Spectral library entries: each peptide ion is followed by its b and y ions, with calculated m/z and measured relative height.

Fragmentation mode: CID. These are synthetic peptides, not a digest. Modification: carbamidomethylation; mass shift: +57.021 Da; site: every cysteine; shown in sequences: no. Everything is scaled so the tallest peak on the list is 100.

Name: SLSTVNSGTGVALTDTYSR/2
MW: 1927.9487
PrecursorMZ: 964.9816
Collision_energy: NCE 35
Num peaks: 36
389.203 1 b4
425.214 6 y3
488.271 5 b5
526.262 15 y4
541.777 1 y10^2+
602.314 3 b6
641.289 26 y5
689.346 4 b7
721.350 2 y14^2+
742.337 54 y6
746.368 1 b8
770.884 3 y15^2+
821.408 9 y16^2+
847.416 9 b9
855.421 48 y7
864.924 22 y17^2+
904.437 3 b10
921.466 3 y18^2+
926.458 100 y8
1003.505 12 b11
1025.526 12 y9
1074.543 8 b12
1082.548 40 y10
1183.595 18 y11
1187.627 9 b13
1240.617 37 y12
1288.674 4 b14
1327.649 29 y13
1403.701 5 b15
1441.692 57 y14
1504.749 3 b16
1540.760 5 y15
1641.808 1 y16
1667.812 2 b17
1728.840 1 y17
1754.844 1 b18

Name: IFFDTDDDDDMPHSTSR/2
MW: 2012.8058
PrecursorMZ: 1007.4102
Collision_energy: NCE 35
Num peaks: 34
363.199 4 y3
408.228 1 b3
450.231 12 y4
523.255 4 b4
587.290 6 y5
624.303 3 b5
638.249 3 y11^2+
684.342 100 y6
695.762 1 y12^2+
739.330 4 b6
746.286 11 y13^2+
803.800 6 y14^2+
815.383 46 y7
826.315 1 b14^2+
854.357 6 b7
876.838 1 b15^2+
877.334 39 y15^2+
930.410 20 y8
950.868 15 y16^2+
969.384 7 b8
1045.437 17 y9
1084.411 7 b9
1160.464 19 y10
1199.438 22 b10
1275.491 21 y11
1330.478 16 b11
1390.518 15 y12
1491.565 15 y13
1564.590 14 b13
1606.592 7 y14
1651.622 5 b14
1752.669 3 b15
1753.661 8 y15
1839.701 2 b16

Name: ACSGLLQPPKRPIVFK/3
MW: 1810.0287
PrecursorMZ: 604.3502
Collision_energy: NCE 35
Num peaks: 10
232.075 5 b2
489.213 4 b5
492.821 2 y8^2+
541.348 9 y9^2+
661.919 39 y11^2+
718.461 6 y12^2+
730.355 2 b7
746.972 23 y13^2+
790.488 100 y14^2+
832.969 1 b15^2+

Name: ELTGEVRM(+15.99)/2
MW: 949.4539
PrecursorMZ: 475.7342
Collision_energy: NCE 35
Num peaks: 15
166.053 32 y1
243.134 16 b2
322.154 82 y2
344.182 9 b3
354.671 95 y6^2+
393.211 7 b7^2+
401.203 5 b4
411.213 9 y7^2+
421.223 100 y3
530.246 5 b5
550.265 20 y4
607.287 50 y5
629.314 16 b6
708.334 50 y6
785.415 20 b7

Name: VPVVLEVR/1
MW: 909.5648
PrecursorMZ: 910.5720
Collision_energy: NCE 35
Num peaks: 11
274.187 27 y2
296.197 27 b3
395.265 20 b4
403.230 2 y3
508.349 19 b5
516.314 9 y4
615.382 12 y5
637.392 100 b6
714.451 23 y6
736.460 38 b7
811.504 5 y7

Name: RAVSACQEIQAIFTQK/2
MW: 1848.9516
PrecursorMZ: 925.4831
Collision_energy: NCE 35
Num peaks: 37
275.171 2 y2
327.214 1 b3
376.219 13 y3
414.246 2 b4
451.711 4 b8^2+
485.283 4 b5
508.253 4 b9^2+
523.287 32 y4
572.282 7 b10^2+
607.801 36 b11^2+
636.372 13 y5
645.314 6 b6
664.343 8 b12^2+
707.409 14 y6
737.877 4 b13^2+
762.380 1 y13^2+
773.372 9 b7
788.401 4 b14^2+
811.914 4 y14^2+
835.467 11 y7
847.433 2 y15^2+
852.430 3 b15^2+
902.415 46 b8
948.551 10 y8
1015.499 33 b9
1077.594 4 y9
1143.557 29 b10
1205.652 5 y10
1214.595 40 b11
1327.679 100 b12
1365.683 3 y11
1474.747 44 b13
1523.752 2 y13
1575.795 20 b14
1622.821 1 y14
1693.858 2 y15
1703.853 8 b15

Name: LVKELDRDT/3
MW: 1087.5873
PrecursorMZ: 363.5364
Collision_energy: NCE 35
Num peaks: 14
120.066 2 y1
213.160 6 b2
292.194 3 b5^2+
310.156 2 y5^2+
341.255 5 b3
349.708 3 b6^2+
391.194 3 y3
438.725 100 y7^2+
470.297 2 b4
485.272 6 b8^2+
488.259 63 y8^2+
506.221 8 y4
619.305 2 y5
748.347 3 y6

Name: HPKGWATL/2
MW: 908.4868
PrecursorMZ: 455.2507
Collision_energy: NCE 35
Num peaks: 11
233.150 28 y2
235.119 28 b2
304.187 3 y3
339.180 6 b6^2+
386.721 31 y7^2+
389.703 47 b7^2+
606.315 9 b5
675.382 19 y6
677.352 34 b6
772.435 100 y7
778.399 9 b7

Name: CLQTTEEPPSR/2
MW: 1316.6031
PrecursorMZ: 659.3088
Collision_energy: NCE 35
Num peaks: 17
274.122 7 b2
359.204 3 y3
402.181 13 b3
456.257 100 y4
503.228 8 b4
522.751 5 y9^2+
579.293 1 y10^2+
585.299 23 y5
604.276 8 b5
714.342 25 y6
733.319 9 b6
815.389 20 y7
862.361 46 b7
916.437 30 y8
959.414 2 b8
1044.496 22 y9
1143.499 2 b10

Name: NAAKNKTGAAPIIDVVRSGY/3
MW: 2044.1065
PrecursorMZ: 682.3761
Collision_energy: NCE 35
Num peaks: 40
239.103 2 y2
257.124 5 b3
326.135 2 y3
385.219 1 b4
398.203 1 y7^2+
454.745 5 y8^2+
464.254 10 b10^2+
482.236 19 y4
499.262 5 b5
511.287 2 y9^2+
512.780 5 b11^2+
559.814 100 y10^2+
569.322 24 b12^2+
581.304 38 y5
595.332 5 y11^2+
625.864 27 b13^2+
627.357 7 b6
709.886 2 y14^2+
728.405 2 b7
732.912 14 b15^2+
773.933 3 y15^2+
782.446 8 b16^2+
785.426 1 b8
795.400 90 y7
830.954 20 y16^2+
856.464 9 b9
860.497 12 b17^2+
895.002 27 y17^2+
904.013 1 b18^2+
908.484 86 y8
927.501 66 b10
930.521 24 y18^2+
932.524 13 b19^2+
966.039 1 y19^2+
1021.568 16 y9
1024.553 2 b11
1118.620 53 y10
1137.637 2 b12
1189.658 4 y11
1317.716 2 y13

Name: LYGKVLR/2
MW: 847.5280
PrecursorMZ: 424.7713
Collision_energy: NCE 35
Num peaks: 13
175.119 5 y1
277.155 12 b2
286.698 15 y5^2+
288.203 6 y2
334.176 3 b3
368.229 53 y6^2+
387.271 20 y3
462.271 2 b4
515.366 6 y4
561.340 2 b5
572.388 100 y5
674.424 3 b6
735.451 9 y6

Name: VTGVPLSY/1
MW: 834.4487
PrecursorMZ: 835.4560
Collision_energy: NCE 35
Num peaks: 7
269.113 3 y2
357.213 1 b4
454.266 2 b5
479.250 100 y4
567.350 8 b6
635.340 3 y6
654.382 10 b7

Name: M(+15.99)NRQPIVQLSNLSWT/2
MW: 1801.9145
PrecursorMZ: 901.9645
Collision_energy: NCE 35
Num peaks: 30
306.145 4 y2
393.177 7 y3
418.187 7 b3
506.261 7 y4
546.245 39 b4
548.800 2 b9^2+
592.316 2 b10^2+
620.304 7 y5
643.298 4 b5
649.338 9 b11^2+
705.880 93 b12^2+
707.336 30 y6
749.396 61 b13^2+
756.382 61 b6
771.425 7 y13^2+
820.420 26 y7
828.447 24 y14^2+
842.435 100 b14^2+
855.451 98 b7
948.479 54 y8
983.509 52 b8
1047.547 37 y9
1096.593 80 b9
1183.625 26 b10
1257.684 33 y11
1297.668 22 b11
1385.742 7 y12
1410.752 57 b12
1497.784 26 b13
1541.844 2 y13